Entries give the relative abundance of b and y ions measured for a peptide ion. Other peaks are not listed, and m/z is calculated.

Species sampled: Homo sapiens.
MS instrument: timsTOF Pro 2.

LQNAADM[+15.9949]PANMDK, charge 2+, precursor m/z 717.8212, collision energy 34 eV
242.150 : 1.000 = b2;
356.193 : 0.892 = b3;
427.230 : 0.432 = b4;
507.223 : 0.108 = y4;
613.294 : 0.522 = b6;
675.313 : 0.225 = y6;
760.329 : 0.406 = b7;
822.348 : 0.595 = y7;
937.375 : 0.207 = y8;
1008.412 : 0.504 = y9;
1079.450 : 0.099 = y10;
1193.493 : 0.090 = y11

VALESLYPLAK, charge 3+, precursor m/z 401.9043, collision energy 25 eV
284.197 : 0.156 = b3;
460.758 : 1.000 = y8++;
517.300 : 0.428 = y9++;
591.350 : 0.476 = y5;
776.419 : 0.395 = b7;
791.466 : 0.313 = y7;
920.509 : 0.789 = y8

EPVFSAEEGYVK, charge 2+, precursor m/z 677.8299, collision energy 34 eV
227.103 : 0.159 = b2;
246.181 : 0.111 = y2;
326.171 : 0.135 = b3;
466.266 : 0.233 = y4;
473.239 : 0.108 = b4;
560.271 : 0.089 = b5;
595.309 : 0.202 = y5;
631.309 : 0.050 = b6;
724.351 : 0.240 = y6;
795.388 : 0.317 = y7;
882.420 : 1.000 = y8;
946.415 : 0.094 = b9;
1029.489 : 0.454 = y9;
1109.479 : 0.147 = b10;
1128.557 : 0.060 = y10;
1208.547 : 0.034 = b11

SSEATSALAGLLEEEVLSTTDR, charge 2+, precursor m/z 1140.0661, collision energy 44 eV
391.194 : 0.329 = y3;
476.199 : 0.537 = b5;
492.241 : 0.988 = y4;
563.231 : 0.549 = b6;
579.273 : 0.634 = y5;
634.268 : 0.159 = b7;
692.357 : 0.963 = y6;
747.352 : 1.000 = b8;
791.426 : 0.256 = y7;
818.389 : 0.695 = b9;
875.411 : 0.573 = b10;
920.468 : 0.744 = y8;
988.495 : 0.463 = b11;
1049.511 : 0.366 = y9;
1101.579 : 0.378 = b12;
1178.554 : 0.317 = y10;
1230.621 : 0.463 = b13;
1291.638 : 0.476 = y11;
1359.664 : 0.854 = b14;
1404.722 : 0.378 = y12;
1461.743 : 0.561 = y13;
1532.780 : 0.537 = y14